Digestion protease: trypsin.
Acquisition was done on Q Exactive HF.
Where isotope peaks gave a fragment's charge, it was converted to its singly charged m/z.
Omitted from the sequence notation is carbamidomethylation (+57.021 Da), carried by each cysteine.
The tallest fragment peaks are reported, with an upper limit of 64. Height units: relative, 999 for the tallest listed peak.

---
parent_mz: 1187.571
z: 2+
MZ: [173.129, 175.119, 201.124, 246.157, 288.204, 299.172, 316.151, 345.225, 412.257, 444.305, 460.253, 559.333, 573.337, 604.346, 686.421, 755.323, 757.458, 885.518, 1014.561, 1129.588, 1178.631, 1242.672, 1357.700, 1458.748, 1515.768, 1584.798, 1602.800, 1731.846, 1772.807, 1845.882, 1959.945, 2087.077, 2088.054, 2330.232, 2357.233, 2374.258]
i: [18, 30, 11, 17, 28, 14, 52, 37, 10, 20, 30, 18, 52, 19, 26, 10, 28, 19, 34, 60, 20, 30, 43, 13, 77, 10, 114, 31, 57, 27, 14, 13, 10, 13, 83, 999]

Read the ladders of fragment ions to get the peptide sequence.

At charge 2+, a precursor m/z of 1187.571 gives a neutral mass of 2373.127 Da.

Take water plus a proton (19.018) as the start and read the y series from the C-terminus:
y1 175.119: +156.101 = R
y2 246.157: +71.038 = A
y3 345.225: +99.068 = V
y4 460.253: +115.028 = D
y5 573.337: +113.084 = L/I
y6 686.421: +113.084 = L/I
y7 757.458: +71.037 = A
y8 885.518: +128.060 = Q
y9 1014.561: +129.043 = E
y10 1129.588: +115.027 = D
y11 1242.672: +113.084 = L/I
y12 1357.700: +115.028 = D
y13 1458.748: +101.048 = T
y14 1515.768: +57.020 = G
y15 1602.800: +87.032 = S
y16 1731.846: +129.046 = E
y17 1845.882: +114.036 = N
y18 1959.945: +114.063 = N
Subtracting the last y ion from MH+: 414.19 = residues left unassigned

b series from the N-terminal end, starting value H+ (1.007):
b2 201.124: +200.117 = a gap (could be L/I + S, or T + V, in either order)
b3 316.151: +115.027 = D

Given the precursor mass, the b ion at 316.151 and the y ion at 1959.945 break bonds that are 99.05 apart: V

Putting the steps together: (200.117 Da)DVNNESGTDLDEQALLDVAR. This is not a full sequence. Read L as L or I.

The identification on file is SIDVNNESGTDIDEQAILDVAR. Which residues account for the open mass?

- SI: calculated 200.116, observed 200.117
The peptide's calculated mass is 2373.130 Da.

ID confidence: 99%
Peak annotations:
173.13: a2
175.12: y1
201.12: b2
246.16: y2
316.15: b3
345.23: y3
460.25: y4
573.34: y5
686.42: y6
755.32: b7-NH3
757.46: y7
885.52: y8
1014.56: y9
1129.59: y10
1242.67: y11
1357.70: y12
1458.75: y13
1515.77: y14
1584.80: y15-H2O
1602.80: y15
1731.85: y16
1845.88: y17
1959.95: y18